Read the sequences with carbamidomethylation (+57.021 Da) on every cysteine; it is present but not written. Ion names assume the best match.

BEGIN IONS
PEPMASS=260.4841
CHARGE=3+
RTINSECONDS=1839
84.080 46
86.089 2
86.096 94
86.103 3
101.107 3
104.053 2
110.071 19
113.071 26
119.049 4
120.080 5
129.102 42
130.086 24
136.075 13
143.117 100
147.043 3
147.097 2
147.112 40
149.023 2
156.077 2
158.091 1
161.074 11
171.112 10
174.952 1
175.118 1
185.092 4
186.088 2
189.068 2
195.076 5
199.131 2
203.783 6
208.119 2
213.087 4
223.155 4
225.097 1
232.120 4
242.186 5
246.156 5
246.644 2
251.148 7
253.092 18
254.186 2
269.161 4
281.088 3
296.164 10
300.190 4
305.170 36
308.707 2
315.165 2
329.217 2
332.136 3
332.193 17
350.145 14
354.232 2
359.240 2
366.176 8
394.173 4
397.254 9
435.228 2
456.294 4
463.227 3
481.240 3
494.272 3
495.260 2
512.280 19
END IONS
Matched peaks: {"y1": 147.112, "y3": 397.254, "y3^2+": 199.131, "y4": 512.280, "y5^2+": 305.170, "y5^3+": 203.783, "b2": 171.112, "y1-18": 129.102, "y1-17": 130.086, "y2-18": 242.186, "y4-18": 494.272, "y5-18^2+": 296.164, "a2": 143.117, "int(PD-28)": 185.092, "int(PD)": 213.087, "int(HL-28)": 223.155, "int(DH-28)": 225.097, "int(HL)": 251.148, "int(DH)": 253.092, "int(PDH)": 350.145, "int(DHL)": 366.176, "int(LPDH)": 463.227, "imm(K-17)": 84.080, "imm(L/I)": 86.096, "imm(K)": 101.107, "imm(H)": 110.071}
Candidate peptides: {"GLPDHLK": 0.95}
Modified residues: none
Elemental formula: C35H58N10O10
Monoisotopic mass: 778.4337 Da
Explained intensity: 77%
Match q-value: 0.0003
Precursor neutral mass: 778.430 Da

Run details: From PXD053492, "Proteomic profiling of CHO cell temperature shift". Sampled organism(s): Cricetulus griseus. Sample details: strain: CHO-K1 (monoclonal antibody producing); material: cells; medium: SFM-II; treatment: temperature shift to 31 °C. Protein digestion was performed with trypsin. For these measurements the instrument was Orbitrap Eclipse and fragmentation was done by HCD.